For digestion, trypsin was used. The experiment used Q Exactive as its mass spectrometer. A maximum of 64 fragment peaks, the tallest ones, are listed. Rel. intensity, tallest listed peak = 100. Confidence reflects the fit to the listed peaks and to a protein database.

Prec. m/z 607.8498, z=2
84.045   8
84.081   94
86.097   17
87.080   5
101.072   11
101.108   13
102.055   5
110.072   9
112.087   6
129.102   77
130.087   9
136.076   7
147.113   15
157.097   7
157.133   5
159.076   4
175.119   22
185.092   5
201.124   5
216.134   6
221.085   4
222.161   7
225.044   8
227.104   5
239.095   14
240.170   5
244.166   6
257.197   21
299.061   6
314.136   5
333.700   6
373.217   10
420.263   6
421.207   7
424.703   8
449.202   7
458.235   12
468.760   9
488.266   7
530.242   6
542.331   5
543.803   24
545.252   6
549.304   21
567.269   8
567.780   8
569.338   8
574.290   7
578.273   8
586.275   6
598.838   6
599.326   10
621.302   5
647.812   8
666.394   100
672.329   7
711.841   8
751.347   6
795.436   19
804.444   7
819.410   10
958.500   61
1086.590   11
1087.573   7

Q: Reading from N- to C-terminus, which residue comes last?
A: It is arginine (R).

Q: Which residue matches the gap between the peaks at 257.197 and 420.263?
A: The residue mass of tyrosine (Y) is 163.063, which matches the gap of 163.066.

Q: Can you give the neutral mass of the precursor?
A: (m/z − 1.00728) × 2 = 1213.685 Da.

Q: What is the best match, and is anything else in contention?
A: KKYEPPVPTR
Probability: 99%

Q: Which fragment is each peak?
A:
| m/z | ion |
|---|---|
| 84.05 | E-H2O immonium |
| 84.08 | K-NH3 immonium |
| 101.11 | a1+ |
| 102.06 | E immonium |
| 112.09 | R-NH3 immonium |
| 136.08 | Y immonium |
| 175.12 | y1+ |
| 227.10 | internal-EP |
| 240.17 | b2-NH3+ |
| 257.20 | b2+ |
| 333.70 | y6++ |
| 373.22 | y3+ |
| 420.26 | b3+ |
| 421.21 | internal-KYE |
| 543.80 | y9++ |
| 549.30 | b4+ |
| 569.34 | y5+ |
| 598.84 | prec-H2O++ |
| 666.39 | y6+ |
| 795.44 | y7+ |
| 958.50 | y8+ |
| 1086.59 | y9+ |

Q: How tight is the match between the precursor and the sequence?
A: The m/z calculates to 607.8482, so the error is +2.6 ppm.

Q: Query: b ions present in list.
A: b2, b3 and b4.

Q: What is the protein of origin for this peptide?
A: 26S proteasome regulatory subunit 4 (PSMC1, P62191, Homo sapiens), residues 23 to 32.